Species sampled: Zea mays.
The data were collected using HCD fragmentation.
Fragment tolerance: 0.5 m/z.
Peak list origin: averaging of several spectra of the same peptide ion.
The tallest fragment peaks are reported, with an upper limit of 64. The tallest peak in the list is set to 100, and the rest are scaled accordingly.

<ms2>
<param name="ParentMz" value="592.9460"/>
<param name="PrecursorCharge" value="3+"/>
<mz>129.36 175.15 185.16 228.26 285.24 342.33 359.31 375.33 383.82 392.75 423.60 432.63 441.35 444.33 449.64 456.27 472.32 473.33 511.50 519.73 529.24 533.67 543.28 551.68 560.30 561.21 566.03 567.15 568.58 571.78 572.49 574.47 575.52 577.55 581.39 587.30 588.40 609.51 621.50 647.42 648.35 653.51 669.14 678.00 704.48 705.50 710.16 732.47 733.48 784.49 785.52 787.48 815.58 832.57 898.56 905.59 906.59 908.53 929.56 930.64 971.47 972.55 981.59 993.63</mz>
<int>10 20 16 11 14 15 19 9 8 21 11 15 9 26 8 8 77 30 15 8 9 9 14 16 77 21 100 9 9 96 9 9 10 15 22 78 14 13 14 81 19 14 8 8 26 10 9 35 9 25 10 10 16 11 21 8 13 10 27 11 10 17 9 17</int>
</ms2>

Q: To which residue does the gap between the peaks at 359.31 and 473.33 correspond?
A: Delta = 114.02; match: asparagine (N) (residue mass 114.04).

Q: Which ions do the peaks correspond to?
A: y(1) 175.15 | b(2) 228.26 | b(5)++ 285.24 | y(3) 359.31 | y(7)++ 392.75 | a(4) 444.33 | y(8)++ 449.64 | y(4)-NH3 456.27 | b(4) 472.32 | y(4) 473.33 | y(5) 560.30 | y(5) iso1 561.21 | b(9)++ 566.03 | parent-H2O+++ 587.30 | b(10)++ 609.51 | y(6) 647.42 | y(6) iso1 648.35 | y(11)++ 653.51 | a(6) 704.48 | b(12)++ 710.16 | b(6) 732.47 | b(6) iso1 733.48 | y(7) 784.49 | y(7) iso1 785.52 | y(8) 898.56 | b(8) 993.63

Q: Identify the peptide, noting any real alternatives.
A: RAPFPYM[+15.9949]NHSSNPSR
Probability correct: 0.99
Lower-ranked matches: -